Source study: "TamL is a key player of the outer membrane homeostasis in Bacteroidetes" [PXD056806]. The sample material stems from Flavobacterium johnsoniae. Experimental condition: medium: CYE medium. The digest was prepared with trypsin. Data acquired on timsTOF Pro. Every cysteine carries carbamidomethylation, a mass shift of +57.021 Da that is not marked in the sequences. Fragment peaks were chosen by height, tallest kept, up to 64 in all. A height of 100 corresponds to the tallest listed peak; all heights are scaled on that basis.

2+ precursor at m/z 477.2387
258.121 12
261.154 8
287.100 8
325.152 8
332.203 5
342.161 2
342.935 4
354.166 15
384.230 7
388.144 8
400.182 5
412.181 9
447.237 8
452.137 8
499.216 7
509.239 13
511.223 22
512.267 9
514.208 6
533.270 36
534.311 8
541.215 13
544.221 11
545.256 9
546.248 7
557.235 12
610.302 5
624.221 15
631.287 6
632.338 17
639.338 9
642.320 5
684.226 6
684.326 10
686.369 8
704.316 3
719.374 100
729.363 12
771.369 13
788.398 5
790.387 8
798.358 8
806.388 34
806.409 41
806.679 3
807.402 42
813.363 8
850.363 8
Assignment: FSSVSNANK, probability 99%
Mods: none; Share of listed intensity explained: 33%; Cleavages seen: 5 of 8; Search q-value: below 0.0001; From protein: Butirosin biosynthesis protein H, N-terminal (SAMN05444388_101851, A0A1M6PZD4); Residues: 83-91; Organism: Flavobacterium johnsoniae; Residues whose order the peaks leave open: S5-A7, N8-K9
Peak assignments:
258.121 12 ?
261.154 8 y2
287.100 8 ?
325.152 8 ?
332.203 5 ?
342.161 2 ?
342.935 4 ?
354.166 15 ?
384.230 7 ?
388.144 8 ?
400.182 5 ?
412.181 9 ?
447.237 8 ?
452.137 8 ?
499.216 7 ?
509.239 13 ?
511.223 22 ?
512.267 9 ?
514.208 6 ?
533.270 36 y5
534.311 8 ?
541.215 13 ?
544.221 11 ?
545.256 9 ?
546.248 7 ?
557.235 12 ?
610.302 5 ?
624.221 15 ?
631.287 6 ?
632.338 17 y6
639.338 9 ?
642.320 5 ?
684.226 6 ?
684.326 10 ?
686.369 8 ?
704.316 3 ?
719.374 100 y7
729.363 12 ?
771.369 13 ?
788.398 5 y8-H2O
790.387 8 ?
798.358 8 ?
806.388 34 ?
806.409 41 y8
806.679 3 ?
807.402 42 ?
813.363 8 ?
850.363 8 ?